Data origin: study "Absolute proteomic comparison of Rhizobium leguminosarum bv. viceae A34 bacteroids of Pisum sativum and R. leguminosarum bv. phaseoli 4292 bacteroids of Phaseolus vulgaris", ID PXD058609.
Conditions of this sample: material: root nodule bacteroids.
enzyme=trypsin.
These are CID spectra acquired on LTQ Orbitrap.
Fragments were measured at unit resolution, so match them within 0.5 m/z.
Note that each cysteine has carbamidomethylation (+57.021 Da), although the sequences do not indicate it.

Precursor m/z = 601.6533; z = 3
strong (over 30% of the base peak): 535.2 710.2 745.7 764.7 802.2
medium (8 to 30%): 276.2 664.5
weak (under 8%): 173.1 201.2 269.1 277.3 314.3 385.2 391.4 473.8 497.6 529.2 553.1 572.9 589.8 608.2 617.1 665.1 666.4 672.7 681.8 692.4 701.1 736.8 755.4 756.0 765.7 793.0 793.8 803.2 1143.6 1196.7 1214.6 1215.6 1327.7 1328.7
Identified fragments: 173.1: a2; 201.2: b2; 276.2: y2; 314.3: b3; 473.8: y12+++; 497.6: y13+++; 535.2: y14+++; 553.1: y9++; 617.1: y10++; 681.8: y11++; 701.1: y12-H2O++; 710.2: y12++; 745.7: y13++; 755.4: b14-H2O++; 764.7: b14++; 793.0: y14-H2O++; 802.2: y14++; 1214.6: y10-H2O; 1215.6: y10-H2O isotope
ID: SIIAGEQHSTIFKDTR, firm
Modifications: none | Backbone bonds with an ion: 7 of 15 | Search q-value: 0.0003 | Protein match: Sugar ABC transporter substrate-binding protein (HB770_18390, A0A1Q8HEJ1) | Position in protein: 274-289 | Neutral mass: 1801.938 Da